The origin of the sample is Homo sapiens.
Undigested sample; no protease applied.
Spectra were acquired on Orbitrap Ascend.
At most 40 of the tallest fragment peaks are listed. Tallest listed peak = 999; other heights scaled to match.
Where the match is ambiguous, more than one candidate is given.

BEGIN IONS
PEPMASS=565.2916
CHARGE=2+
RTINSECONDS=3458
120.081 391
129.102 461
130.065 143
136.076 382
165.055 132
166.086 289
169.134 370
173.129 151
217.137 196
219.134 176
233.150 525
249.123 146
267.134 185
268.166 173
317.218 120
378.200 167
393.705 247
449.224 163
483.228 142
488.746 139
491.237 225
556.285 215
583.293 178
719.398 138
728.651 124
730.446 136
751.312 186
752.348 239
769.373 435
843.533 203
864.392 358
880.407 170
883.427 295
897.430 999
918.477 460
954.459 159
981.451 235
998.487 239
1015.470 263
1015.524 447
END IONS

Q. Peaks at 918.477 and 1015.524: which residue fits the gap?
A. Difference 97.047, in line with proline (P) (residue mass 97.053).

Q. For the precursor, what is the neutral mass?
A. 1128.569 Da, the result of (m/z minus 1.00728) times 2.

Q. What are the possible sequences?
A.
  NPSRQWQTL | 0.99

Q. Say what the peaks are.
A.
233.150	y2+
449.224	b7++
491.237	b8-NH3++
556.285	precursor-H2O++
583.293	b5+
752.348	b6-NH3+
769.373	b6+
880.407	b7-NH3+
897.430	b7+
918.477	y7+
981.451	b8-NH3+
998.487	b8+
1015.524	y8+

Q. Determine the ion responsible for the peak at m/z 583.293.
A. m/z 583.293 is assigned as b5+, that is, the first 5 residues (NPSRQ), charge 1+.

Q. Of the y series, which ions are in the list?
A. y2, y7 and y8.

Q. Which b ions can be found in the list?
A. b5, b6, b7 and b8.